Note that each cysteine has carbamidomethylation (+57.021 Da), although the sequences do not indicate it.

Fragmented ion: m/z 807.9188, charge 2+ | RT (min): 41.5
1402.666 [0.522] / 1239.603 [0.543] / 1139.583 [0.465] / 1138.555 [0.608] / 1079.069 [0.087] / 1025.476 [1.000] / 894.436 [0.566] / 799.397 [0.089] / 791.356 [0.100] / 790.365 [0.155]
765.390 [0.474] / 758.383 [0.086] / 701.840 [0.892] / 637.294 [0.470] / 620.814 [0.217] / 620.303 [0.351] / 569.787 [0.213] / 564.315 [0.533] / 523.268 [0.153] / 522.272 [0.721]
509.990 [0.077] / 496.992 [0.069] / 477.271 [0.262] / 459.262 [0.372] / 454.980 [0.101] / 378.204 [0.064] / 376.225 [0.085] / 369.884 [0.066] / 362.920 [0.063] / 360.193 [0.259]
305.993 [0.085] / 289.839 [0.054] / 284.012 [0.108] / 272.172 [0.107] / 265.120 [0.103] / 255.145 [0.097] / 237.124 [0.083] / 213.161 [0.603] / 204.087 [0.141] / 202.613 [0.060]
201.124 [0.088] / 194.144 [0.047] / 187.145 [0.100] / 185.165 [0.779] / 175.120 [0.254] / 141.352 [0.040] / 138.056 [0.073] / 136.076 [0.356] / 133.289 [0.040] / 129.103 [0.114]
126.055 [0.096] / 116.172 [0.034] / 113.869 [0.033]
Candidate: VIYTLMEKDSYPR (confidence 0.99)
Calculated mass: 1613.8123 Da
Precursor mass error: +6.6 ppm
Matched intensity: 76%
Backbone bonds with an ion: 11 of 12
Protein match: Regulator of G-protein signaling 1 (RGS1, Q08116)
Taxon: Homo sapiens
Stretches of unproven order: S10-Y11
Assignments:
immonium Y: 136.076
y1: 175.120
a2: 185.165
b2: 213.161
int. YT-CO: 237.124
y2-NH3: 255.145
int. YT: 265.120
y2: 272.172
int. IYT-H2O: 360.193
b3: 376.225
int. IYT: 378.204
b4-H2O: 459.262
b4: 477.271
y4: 522.272
y9^2: 569.787
y10^2: 620.303
y5: 637.294
y11^2: 701.840
y12^2: 758.383
y6: 765.390
parent-NH3^2: 799.397
y7: 894.436
y8: 1025.476
y9: 1138.555
y10: 1239.603
y11: 1402.666

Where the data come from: Species of origin: Homo sapiens. Proteolytic enzyme: trypsin. The experiment used HCD for fragmentation.